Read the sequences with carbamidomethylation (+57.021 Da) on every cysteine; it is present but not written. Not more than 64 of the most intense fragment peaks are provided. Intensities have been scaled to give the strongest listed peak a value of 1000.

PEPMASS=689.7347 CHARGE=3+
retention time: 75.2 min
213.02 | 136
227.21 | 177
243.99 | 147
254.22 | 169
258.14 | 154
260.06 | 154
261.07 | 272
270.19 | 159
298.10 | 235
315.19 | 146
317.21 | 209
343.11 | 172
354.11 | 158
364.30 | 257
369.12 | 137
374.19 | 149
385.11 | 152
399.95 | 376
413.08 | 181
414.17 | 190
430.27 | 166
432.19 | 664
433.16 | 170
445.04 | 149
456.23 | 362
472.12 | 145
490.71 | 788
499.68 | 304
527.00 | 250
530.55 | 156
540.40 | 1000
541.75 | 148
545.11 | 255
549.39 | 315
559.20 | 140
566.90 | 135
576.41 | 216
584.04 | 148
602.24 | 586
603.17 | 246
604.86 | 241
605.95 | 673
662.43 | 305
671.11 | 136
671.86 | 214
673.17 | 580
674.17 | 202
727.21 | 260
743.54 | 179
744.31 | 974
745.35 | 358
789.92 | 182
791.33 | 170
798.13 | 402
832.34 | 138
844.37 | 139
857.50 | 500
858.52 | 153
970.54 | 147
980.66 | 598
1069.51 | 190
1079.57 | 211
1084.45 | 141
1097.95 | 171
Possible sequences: {"PAANPYLALSVLLAAGLDGIK": "99%"}
Modified residues: none
Theoretical neutral mass: 2066.1776 Da
Mass error: +2.3 ppm
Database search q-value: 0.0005
Taxon: Bacillus subtilis
Residues whose order the peaks leave open: P1-N4, P5-L7, L9-S10, I20-K21
Peaks accounted for:
mz,ion
260.06,y2+
317.21,y3+
432.19,y4+
545.11,y5+
602.24,y6+
673.17,y7+
744.31,y8+
970.54,y10+
1069.51,y11+
671.11,y14++
354.11,b4+
798.13,b8+
499.68,b10++
549.39,b11++
605.95,b12++
662.43,b13++
414.17,y4-H2O+
490.71,b10-H2O++
540.40,b11-H2O++
857.50,y9+ or y17++
433.16,y4+ isotope
603.17,y6+ isotope
674.17,y7+ isotope
745.35,y8+ isotope

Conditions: Sample source (organism): Bacillus subtilis subsp. subtilis NCIB 3610 = ATCC 6051 = DSM 10. Experimental condition: strain: NCIB 3610; material: pellicle biofilm cells; time: 32 h. Digest: trypsin. Acquired with HCD fragmentation. Expect fragment mass errors of up to 0.5 m/z.